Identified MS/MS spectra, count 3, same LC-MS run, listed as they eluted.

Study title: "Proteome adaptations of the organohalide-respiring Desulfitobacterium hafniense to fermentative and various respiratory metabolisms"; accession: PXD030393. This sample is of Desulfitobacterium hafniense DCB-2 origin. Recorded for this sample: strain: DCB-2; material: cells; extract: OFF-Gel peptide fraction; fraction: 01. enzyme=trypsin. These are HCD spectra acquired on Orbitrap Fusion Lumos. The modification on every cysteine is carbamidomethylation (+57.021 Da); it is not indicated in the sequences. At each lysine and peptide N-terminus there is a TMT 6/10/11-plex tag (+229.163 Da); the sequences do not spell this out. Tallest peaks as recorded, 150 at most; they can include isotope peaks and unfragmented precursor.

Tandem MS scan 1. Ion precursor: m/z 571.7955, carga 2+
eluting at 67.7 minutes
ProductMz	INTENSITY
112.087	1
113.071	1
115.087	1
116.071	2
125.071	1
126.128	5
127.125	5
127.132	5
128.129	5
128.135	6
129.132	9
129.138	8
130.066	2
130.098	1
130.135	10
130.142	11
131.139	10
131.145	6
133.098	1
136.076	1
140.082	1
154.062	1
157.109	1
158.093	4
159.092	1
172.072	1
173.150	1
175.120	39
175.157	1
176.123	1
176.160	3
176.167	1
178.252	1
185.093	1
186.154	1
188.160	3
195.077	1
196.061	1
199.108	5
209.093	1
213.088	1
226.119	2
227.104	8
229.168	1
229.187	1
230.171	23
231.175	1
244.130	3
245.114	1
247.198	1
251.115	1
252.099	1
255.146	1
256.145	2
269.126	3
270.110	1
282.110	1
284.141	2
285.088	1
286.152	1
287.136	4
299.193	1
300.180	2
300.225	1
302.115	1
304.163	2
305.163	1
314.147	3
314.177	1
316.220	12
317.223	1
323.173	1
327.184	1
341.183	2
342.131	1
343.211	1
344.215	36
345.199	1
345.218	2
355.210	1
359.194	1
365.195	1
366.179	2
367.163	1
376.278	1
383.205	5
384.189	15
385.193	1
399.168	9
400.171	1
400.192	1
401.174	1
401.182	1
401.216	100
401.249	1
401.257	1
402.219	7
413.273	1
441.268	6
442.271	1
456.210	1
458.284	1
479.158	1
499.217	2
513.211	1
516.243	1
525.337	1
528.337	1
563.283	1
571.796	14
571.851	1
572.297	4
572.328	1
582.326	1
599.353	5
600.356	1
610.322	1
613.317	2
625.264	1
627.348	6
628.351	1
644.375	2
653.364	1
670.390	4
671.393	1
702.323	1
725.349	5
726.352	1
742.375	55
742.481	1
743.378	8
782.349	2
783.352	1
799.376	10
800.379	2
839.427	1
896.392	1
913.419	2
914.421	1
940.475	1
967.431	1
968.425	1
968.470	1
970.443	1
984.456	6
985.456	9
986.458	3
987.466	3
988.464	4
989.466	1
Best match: NPWDPER
Reliability: 0.99
Could also be: none found
Fragment matches:
m/z 112.087: imm R-NH3
m/z 126.128: reporter
m/z 127.125: reporter
m/z 127.132: reporter
m/z 128.129: reporter
m/z 128.135: reporter
m/z 129.132: reporter
m/z 129.138: reporter
m/z 130.135: reporter
m/z 130.142: reporter
m/z 131.139: reporter
m/z 131.145: reporter
m/z 157.109: y1-H2O
m/z 158.093: y1-NH3
m/z 159.092: imm W
m/z 175.120: y1
m/z 176.123: y1 13C
m/z 185.093: internal DP-CO
m/z 199.108: internal PE-CO
m/z 209.093: internal PE-H2O
m/z 213.088: internal DP
m/z 227.104: internal PE
m/z 230.171: tag ion
m/z 231.175: tag ion 13C
m/z 256.145: internal PW-CO
m/z 284.141: internal PW
m/z 286.152: y2-H2O
m/z 287.136: y2-NH3
m/z 302.115: internal WD
m/z 304.163: y2
m/z 305.163: y2 13C
m/z 316.220: a1
m/z 317.223: a1 13C
m/z 342.131: internal DPE
m/z 344.215: b1
m/z 345.218: b1 13C
m/z 383.205: y3-H2O
m/z 384.189: y3-NH3
m/z 385.193: y3-NH3 13C
m/z 399.168: internal PWD
m/z 400.171: internal PWD 13C
m/z 400.192: y6 2+
m/z 401.216: y3
m/z 402.219: y3 13C
m/z 413.273: a2
m/z 441.268: b2
m/z 442.271: b2 13C
m/z 499.217: y4-NH3
m/z 516.243: y4
m/z 563.283: parent-NH3 2+
m/z 571.796: parent 2+
m/z 572.297: parent 2+ 13C
m/z 599.353: a3
m/z 600.356: a3 13C
m/z 610.322: b3-NH3
m/z 625.264: internal PWDPE
m/z 627.348: b3
m/z 628.351: b3 13C
m/z 702.323: y5
m/z 725.349: b4-NH3
m/z 726.352: b4-NH3 13C
m/z 742.375: b4
m/z 743.378: b4 13C
m/z 782.349: y6-NH3
m/z 783.352: y6-NH3 13C
m/z 799.376: y6
m/z 800.379: y6 13C
m/z 839.427: b5
m/z 940.475: a6
m/z 968.470: b6

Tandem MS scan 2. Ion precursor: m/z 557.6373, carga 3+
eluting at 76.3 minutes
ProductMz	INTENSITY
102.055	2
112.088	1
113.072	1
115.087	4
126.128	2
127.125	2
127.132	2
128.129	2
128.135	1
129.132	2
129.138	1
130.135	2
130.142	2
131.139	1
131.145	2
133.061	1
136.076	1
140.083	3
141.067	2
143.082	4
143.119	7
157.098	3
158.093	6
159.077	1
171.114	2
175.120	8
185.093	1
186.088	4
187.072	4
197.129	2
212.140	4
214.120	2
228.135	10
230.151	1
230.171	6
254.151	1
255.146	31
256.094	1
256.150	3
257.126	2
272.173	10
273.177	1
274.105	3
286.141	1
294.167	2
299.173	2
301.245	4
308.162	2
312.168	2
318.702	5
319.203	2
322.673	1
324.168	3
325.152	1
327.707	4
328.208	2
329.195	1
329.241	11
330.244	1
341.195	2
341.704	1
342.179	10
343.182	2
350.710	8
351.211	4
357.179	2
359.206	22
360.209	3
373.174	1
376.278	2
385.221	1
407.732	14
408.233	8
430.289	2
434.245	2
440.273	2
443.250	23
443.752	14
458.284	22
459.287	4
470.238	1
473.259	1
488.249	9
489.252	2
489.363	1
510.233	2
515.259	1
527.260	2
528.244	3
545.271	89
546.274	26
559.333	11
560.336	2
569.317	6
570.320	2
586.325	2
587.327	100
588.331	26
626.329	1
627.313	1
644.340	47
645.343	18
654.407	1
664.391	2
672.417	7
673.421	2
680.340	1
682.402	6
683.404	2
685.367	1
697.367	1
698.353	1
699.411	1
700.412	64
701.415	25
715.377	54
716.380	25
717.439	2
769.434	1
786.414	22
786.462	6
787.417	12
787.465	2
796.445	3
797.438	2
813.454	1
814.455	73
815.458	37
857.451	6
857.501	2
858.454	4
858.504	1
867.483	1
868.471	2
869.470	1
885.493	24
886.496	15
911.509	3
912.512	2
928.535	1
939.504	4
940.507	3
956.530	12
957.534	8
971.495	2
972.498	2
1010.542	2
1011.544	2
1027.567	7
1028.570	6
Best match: VEELNAAAVGESPR
Reliability: 0.99
Could also be: none found
Fragment matches:
m/z 102.055: imm E
m/z 112.088: imm R-NH3
m/z 115.087: internal AA-CO
m/z 126.128: reporter
m/z 127.125: reporter
m/z 127.132: reporter
m/z 128.129: reporter
m/z 128.135: reporter
m/z 129.132: reporter
m/z 129.138: reporter
m/z 130.135: reporter
m/z 130.142: reporter
m/z 131.139: reporter
m/z 131.145: reporter
m/z 143.082: internal AA
m/z 143.119: internal AV-CO
m/z 157.098: internal VG
m/z 158.093: y1-NH3
m/z 159.077: internal GE-CO
m/z 171.114: internal AV
m/z 175.120: y1
m/z 185.093: internal SP
m/z 186.088: internal NA
m/z 187.072: internal GE
m/z 214.120: internal AAA
m/z 228.135: internal LN
m/z 230.171: tag ion
m/z 255.146: y2-NH3
m/z 256.094: internal GES-H2O
m/z 256.150: y2-NH3 13C
m/z 257.126: internal NAA
m/z 272.173: y2
m/z 273.177: y2 13C
m/z 274.105: internal GES
m/z 286.141: internal VGE
m/z 299.173: internal LNA
m/z 301.245: a1
m/z 322.673: y6 2+
m/z 329.241: b1
m/z 330.244: b1 13C
m/z 341.195: y3-H2O
m/z 342.179: y3-NH3
m/z 343.182: y3-NH3 13C
m/z 357.179: internal ELN
m/z 359.206: y3
m/z 360.209: y3 13C
m/z 373.174: internal VGES
m/z 430.289: a2
m/z 440.273: b2-H2O
m/z 458.284: b2
m/z 459.287: b2 13C
m/z 470.238: y4-H2O
m/z 488.249: y4
m/z 489.252: y4 13C
m/z 527.260: y5-H2O
m/z 528.244: y5-NH3
m/z 545.271: y5
m/z 546.274: y5 13C
m/z 559.333: a3
m/z 560.336: a3 13C
m/z 569.317: b3-H2O
m/z 570.320: b3-H2O 13C
m/z 587.327: b3
m/z 588.331: b3 13C
m/z 626.329: y6-H2O
m/z 627.313: y6-NH3
m/z 644.340: y6
m/z 645.343: y6 13C
m/z 672.417: a4
m/z 673.421: a4 13C
m/z 682.402: b4-H2O
m/z 683.404: b4-H2O 13C
m/z 697.367: y7-H2O
m/z 698.353: y7-NH3
m/z 700.412: b4
m/z 701.415: b4 13C
m/z 715.377: y7
m/z 716.380: y7 13C
m/z 786.414: y8
m/z 786.462: a5
m/z 787.417: y8 13C
m/z 787.465: a5 13C
m/z 796.445: b5-H2O
m/z 814.455: b5
m/z 815.458: b5 13C
m/z 857.451: y9
m/z 857.501: a6
m/z 858.454: y9 13C
m/z 858.504: a6 13C
m/z 867.483: b6-H2O
m/z 868.471: b6-NH3
m/z 869.470: b6-NH3 13C
m/z 885.493: b6
m/z 886.496: b6 13C
m/z 928.535: a7
m/z 939.504: b7-NH3
m/z 940.507: b7-NH3 13C
m/z 956.530: b7
m/z 957.534: b7 13C
m/z 971.495: y10
m/z 972.498: y10 13C
m/z 1010.542: b8-NH3
m/z 1011.544: b8-NH3 13C
m/z 1027.567: b8
m/z 1028.570: b8 13C

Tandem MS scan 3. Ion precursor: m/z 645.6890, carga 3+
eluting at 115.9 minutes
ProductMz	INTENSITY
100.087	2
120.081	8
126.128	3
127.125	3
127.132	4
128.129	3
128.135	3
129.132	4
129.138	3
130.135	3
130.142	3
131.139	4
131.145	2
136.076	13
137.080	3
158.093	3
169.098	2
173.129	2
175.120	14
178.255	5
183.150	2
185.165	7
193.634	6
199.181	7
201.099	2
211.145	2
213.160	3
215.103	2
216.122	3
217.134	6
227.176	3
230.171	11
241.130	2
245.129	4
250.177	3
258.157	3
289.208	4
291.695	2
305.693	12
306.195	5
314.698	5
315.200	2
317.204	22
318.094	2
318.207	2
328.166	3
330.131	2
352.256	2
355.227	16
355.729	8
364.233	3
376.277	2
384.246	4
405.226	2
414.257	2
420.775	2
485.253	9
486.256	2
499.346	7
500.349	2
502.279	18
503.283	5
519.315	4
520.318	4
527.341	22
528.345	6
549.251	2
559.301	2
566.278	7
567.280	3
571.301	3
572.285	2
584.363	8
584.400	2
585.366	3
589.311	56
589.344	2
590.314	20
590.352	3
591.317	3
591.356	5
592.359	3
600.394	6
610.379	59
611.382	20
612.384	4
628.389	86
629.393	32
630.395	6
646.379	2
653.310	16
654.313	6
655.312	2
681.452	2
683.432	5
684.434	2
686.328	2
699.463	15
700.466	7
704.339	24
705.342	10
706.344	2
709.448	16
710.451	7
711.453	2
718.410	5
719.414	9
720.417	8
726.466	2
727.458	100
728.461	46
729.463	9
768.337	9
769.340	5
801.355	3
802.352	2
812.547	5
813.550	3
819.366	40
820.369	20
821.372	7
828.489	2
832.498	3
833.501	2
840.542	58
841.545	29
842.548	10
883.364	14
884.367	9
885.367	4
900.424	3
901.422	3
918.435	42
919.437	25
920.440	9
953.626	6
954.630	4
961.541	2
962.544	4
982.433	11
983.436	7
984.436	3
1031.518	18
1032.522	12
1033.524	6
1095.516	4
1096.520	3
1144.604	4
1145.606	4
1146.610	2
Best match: SPITVLIVDDSPFM(+15.99)R
Reliability: 0.99
Could also be: none found
Fragment matches:
m/z 120.081: imm F
m/z 126.128: reporter
m/z 127.125: reporter
m/z 127.132: reporter
m/z 128.129: reporter
m/z 128.135: reporter
m/z 129.132: reporter
m/z 129.138: reporter
m/z 130.135: reporter
m/z 130.142: reporter
m/z 131.139: reporter
m/z 131.145: reporter
m/z 158.093: y1-NH3
m/z 175.120: y1
m/z 183.150: internal PI-CO
m/z 185.165: internal VL-CO
m/z 199.181: internal LI-CO
m/z 211.145: internal PI
m/z 213.160: internal VL
m/z 215.103: internal VD
m/z 217.134: internal PF-CO
m/z 227.176: internal LI
m/z 230.171: tag ion
m/z 245.129: internal PF
m/z 258.157: y2-CH4SO
m/z 289.208: a1
m/z 317.204: b1
m/z 318.094: internal DDS
m/z 318.207: b1 13C
m/z 330.131: internal VDD
m/z 405.226: y3-CH4SO
m/z 414.257: b2
m/z 499.346: a3
m/z 500.349: a3 13C
m/z 502.279: y4-CH4SO
m/z 503.283: y4-CH4SO 13C
m/z 527.341: b3
m/z 528.345: b3 13C
m/z 549.251: y4-NH3
m/z 566.278: y4
m/z 567.280: y4 13C
m/z 589.311: y5-CH4SO
m/z 590.314: y5-CH4SO 13C
m/z 591.317: y5-CH4SO 13C2
m/z 600.394: a4
m/z 610.379: b4-H2O
m/z 611.382: b4-H2O 13C
m/z 612.384: b4-H2O 13C2
m/z 628.389: b4
m/z 629.393: b4 13C
m/z 630.395: b4 13C2
m/z 653.310: y5
m/z 654.313: y5 13C
m/z 655.312: y5 13C2
m/z 699.463: a5
m/z 700.466: a5 13C
m/z 704.339: y6-CH4SO
m/z 705.342: y6-CH4SO 13C
m/z 706.344: y6-CH4SO 13C2
m/z 709.448: b5-H2O
m/z 710.451: b5-H2O 13C
m/z 711.453: b5-H2O 13C2
m/z 727.458: b5
m/z 728.461: b5 13C
m/z 729.463: b5 13C2
m/z 768.337: y6
m/z 769.340: y6 13C
m/z 812.547: a6
m/z 813.550: a6 13C
m/z 819.366: y7-CH4SO
m/z 820.369: y7-CH4SO 13C
m/z 821.372: y7-CH4SO 13C2
m/z 840.542: b6
m/z 841.545: b6 13C
m/z 842.548: b6 13C2
m/z 883.364: y7
m/z 884.367: y7 13C
m/z 885.367: y7 13C2
m/z 918.435: y8-CH4SO
m/z 919.437: y8-CH4SO 13C
m/z 920.440: y8-CH4SO 13C2
m/z 953.626: b7
m/z 954.630: b7 13C
m/z 982.433: y8
m/z 983.436: y8 13C
m/z 984.436: y8 13C2
m/z 1031.518: y9-CH4SO
m/z 1032.522: y9-CH4SO 13C
m/z 1033.524: y9-CH4SO 13C2
m/z 1095.516: y9
m/z 1096.520: y9 13C
m/z 1144.604: y10-CH4SO
m/z 1145.606: y10-CH4SO 13C
m/z 1146.610: y10-CH4SO 13C2